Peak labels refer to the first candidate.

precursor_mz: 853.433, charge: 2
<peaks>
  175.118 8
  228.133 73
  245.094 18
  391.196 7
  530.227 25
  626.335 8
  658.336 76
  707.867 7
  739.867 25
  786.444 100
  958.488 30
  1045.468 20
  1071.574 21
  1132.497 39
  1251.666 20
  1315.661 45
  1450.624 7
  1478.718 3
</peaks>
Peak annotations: 175.118 -> y1, 786.444 -> y7, 958.488 -> y9, 1071.574 -> y10, 1315.661 -> y12, 658.336 -> y12++, 1478.718 -> y13, 739.867 -> y13++, 228.133 -> b2, 391.196 -> b3, 1251.666 -> y12-CH4SO, 626.335 -> y12-CH4SO++, 707.867 -> y13-CH4SO++, 245.094 -> int. PM(+15.99), 530.227 -> int. PM(+15.99)LGD
First choice: VQYPM(+15.99)LGDPTTQLAR
Confidence: 0.90
Modifications: oxidation on M5 | Theoretical neutral mass: 1704.8505 Da | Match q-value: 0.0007 | Precursor neutral mass: 1704.851 Da | Residues the ladder does not order: V1-Q2, P4-M5, G7-D8, P9-A14

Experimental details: Ancient dental calculus from individuals of the western Eurasian steppe, from the Eneolithic to the Late Bronze Age, was analysed by shotgun palaeoproteomics. The aim was to detect dietary milk proteins and their animal source, and to test whether dairying began at the start of the Early Bronze Age. Each run is one individual's calculus extract. Recorded for this sample: organism: Homo sapiens; material: dental calculus (ancient). Protein cleavage by trypsin. Recorded on Q Exactive HF.